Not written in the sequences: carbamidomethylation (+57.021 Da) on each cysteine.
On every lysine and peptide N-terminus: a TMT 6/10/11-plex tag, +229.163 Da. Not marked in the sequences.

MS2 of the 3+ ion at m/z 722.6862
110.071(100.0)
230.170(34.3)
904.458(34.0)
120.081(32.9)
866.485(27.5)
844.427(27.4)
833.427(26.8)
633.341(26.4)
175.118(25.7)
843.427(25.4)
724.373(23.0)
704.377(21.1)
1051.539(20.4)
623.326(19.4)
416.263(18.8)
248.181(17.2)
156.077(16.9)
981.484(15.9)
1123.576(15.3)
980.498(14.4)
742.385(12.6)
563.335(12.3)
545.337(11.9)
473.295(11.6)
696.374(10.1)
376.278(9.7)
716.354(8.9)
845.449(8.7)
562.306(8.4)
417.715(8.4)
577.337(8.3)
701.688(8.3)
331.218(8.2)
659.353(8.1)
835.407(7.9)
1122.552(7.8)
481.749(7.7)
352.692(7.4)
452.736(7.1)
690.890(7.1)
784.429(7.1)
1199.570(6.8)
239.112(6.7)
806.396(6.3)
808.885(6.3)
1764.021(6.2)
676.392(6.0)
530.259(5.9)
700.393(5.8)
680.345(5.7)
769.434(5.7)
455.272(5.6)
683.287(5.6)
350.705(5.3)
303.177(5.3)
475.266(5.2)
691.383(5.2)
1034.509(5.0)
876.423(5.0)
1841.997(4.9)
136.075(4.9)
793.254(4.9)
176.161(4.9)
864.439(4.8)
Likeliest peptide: TSGSAAEAFAHTM[Oxidation]QDLQR - very strong, 98%
Calculated mass: 2165.0374 Da; Precursor error: -0.3 ppm; Matched intensity: 55%; Backbone bonds with an ion: 14 of 17; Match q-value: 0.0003; From protein: Retinol-binding protein 3 (RBP3, P10745); Residues: 847-864; Protein's organism: Homo sapiens; Observed mass: 2165.037 Da; Peptide ends: one end was not made by the enzyme
Matched peaks:
ion	m/z
H immonium	110.071
F immonium	120.081
y1	175.118
intact tag	230.170
int HT	239.112
y2	303.177
b1	331.218
y3	416.263
b3	475.266
b4	562.306
b5	633.341
y5	659.353
b6	704.377
y6-CH4SO	742.385
y6	806.396
b7	833.427
y7-CH4SO	843.427
y7-CH4SO M+1	844.427
b8	904.458
y8-CH4SO	980.498
b9	1051.539
b10	1122.552

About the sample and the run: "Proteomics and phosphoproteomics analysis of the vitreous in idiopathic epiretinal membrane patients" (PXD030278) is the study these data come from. Source species: Homo sapiens. Experimental condition: material: vitreous humor. The protease here was trypsin. How were the spectra acquired? On Orbitrap Exploris 480, using HCD.